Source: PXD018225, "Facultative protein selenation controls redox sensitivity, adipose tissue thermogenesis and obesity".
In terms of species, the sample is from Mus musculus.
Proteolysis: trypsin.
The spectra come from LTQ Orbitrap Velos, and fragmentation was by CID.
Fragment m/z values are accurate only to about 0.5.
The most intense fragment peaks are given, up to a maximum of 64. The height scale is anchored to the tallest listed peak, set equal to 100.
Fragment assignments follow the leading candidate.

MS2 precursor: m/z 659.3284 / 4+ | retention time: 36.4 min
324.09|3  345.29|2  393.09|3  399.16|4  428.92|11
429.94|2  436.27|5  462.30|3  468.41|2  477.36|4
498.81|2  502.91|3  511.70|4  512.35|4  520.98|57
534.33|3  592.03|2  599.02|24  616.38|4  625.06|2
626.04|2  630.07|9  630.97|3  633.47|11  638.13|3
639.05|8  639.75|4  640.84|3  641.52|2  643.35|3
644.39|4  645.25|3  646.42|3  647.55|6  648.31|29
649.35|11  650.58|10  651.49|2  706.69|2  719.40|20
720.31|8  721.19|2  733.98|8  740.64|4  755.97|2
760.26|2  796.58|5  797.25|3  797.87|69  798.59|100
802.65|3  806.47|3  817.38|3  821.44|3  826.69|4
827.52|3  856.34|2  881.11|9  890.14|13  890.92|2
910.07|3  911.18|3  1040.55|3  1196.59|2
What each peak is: b1 at 345.29, y7++ at 428.92, y3 at 436.27, y9++ at 520.98, b6++ at 599.02, b12-H2O+++ at 633.47, y5 at 648.31, y5 isotope at 649.35, y6 at 719.40, y6 isotope at 720.31, b15+++ at 733.98, b9++ at 797.87, y7 at 856.34, b11-H2O++ at 881.11, b11++ at 890.14, y9 at 1040.55, b6 at 1196.59
Top candidate: [+229.1629]-DK[+229.1629]YMAEPWDPSHAPDNFR
Assignment confidence: 0.99
Other contenders: nothing close
Mods: a TMT 6/10/11-plex tag on the N-terminus and a TMT 6/10/11-plex tag on K2 | Error: +4.0 ppm | Intensity explained: 52% | Cleavages seen: 7 of 17 | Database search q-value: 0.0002 | Protein match: Solute carrier family 12 member 4 (Slc12a4, Q9JIS8) | Measured neutral mass: 2633.284 Da | Order taken from the database: K2-E6, P7-D9, P10-S11, P14-D15, N16-R18